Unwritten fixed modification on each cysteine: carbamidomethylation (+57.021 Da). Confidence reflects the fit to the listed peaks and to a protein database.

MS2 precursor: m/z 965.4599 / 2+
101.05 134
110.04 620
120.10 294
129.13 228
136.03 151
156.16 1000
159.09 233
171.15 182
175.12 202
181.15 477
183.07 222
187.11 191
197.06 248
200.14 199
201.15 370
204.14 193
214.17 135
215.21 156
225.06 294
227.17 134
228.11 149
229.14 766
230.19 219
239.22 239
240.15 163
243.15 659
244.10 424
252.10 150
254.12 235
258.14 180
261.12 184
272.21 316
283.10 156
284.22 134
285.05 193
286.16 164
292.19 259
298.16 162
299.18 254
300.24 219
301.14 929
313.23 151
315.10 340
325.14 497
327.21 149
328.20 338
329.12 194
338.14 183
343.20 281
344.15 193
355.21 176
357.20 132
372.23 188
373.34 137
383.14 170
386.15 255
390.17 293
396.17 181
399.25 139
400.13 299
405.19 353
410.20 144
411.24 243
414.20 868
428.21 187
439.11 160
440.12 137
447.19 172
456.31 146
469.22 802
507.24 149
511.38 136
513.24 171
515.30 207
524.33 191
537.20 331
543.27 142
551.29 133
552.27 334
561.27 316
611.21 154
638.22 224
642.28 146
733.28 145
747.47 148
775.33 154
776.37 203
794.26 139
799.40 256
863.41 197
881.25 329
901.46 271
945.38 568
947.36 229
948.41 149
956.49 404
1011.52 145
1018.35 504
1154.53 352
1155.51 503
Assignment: LTQAVNDAVHNETFFSH [0.99]
Mods: none
Elemental formula: C85H124N24O28
Calculated mass: 1928.9017 Da
Precursor error: +1.8 ppm
Matched intensity: 31%
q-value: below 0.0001
Observed mass: 1928.905 Da
Order not shown by the fragments: L1-T2, N6-V9, N11-E12
Marked peaks: {"110.04": "immonium H", "120.10": "immonium F", "156.16": "y1", "187.11": "a2", "197.06": "b2-18", "215.21": "b2", "225.06": "y2-18", "243.15": "y2", "315.10": "a3", "325.14": "b3-18", "343.20": "b3", "386.15": "a4", "390.17": "y3", "396.17": "b4-18", "414.20": "b4", "513.24": "b5", "537.20": "y4", "638.22": "y5", "881.25": "y7", "956.49": "prec-18^2", "1018.35": "y8"}

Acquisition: This one is from Salmonella phage SPN3US. The sample: material: cells; medium: M9CA medium with glucose. The proteins underwent trypsin digestion. What were the spectra measured on? Orbitrap Fusion Lumos. MS2 resolution: low (0.5 m/z tolerance).